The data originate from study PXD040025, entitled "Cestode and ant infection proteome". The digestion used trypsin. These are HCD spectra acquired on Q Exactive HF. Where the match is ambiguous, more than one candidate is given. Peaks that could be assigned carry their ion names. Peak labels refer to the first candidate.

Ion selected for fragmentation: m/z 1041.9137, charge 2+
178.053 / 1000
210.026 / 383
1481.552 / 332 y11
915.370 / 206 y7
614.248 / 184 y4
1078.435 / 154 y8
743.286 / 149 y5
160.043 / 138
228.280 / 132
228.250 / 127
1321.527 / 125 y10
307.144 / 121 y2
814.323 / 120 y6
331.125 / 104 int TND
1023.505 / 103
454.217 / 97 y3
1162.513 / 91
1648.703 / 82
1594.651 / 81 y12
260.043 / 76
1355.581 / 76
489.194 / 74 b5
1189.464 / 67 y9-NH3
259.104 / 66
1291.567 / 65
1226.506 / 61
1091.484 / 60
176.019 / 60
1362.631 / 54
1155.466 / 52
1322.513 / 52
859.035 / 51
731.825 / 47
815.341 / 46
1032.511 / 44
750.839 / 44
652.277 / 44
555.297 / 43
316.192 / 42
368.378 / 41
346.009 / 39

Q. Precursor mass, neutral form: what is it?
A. 2081.813 Da, which is the difference m/z − 1.00728 multiplied by 2.

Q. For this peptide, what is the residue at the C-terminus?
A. Lysine, i.e. K.

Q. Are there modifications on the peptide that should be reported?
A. Yes. To report: carbamidomethylation on C7, carbamidomethylation on C14 and carbamidomethylation on C16.

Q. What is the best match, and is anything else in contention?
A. GTTNDIC(cam)DQYTAEC(cam)FC(cam)K
Match confidence: 99%
Competing matches: none in contention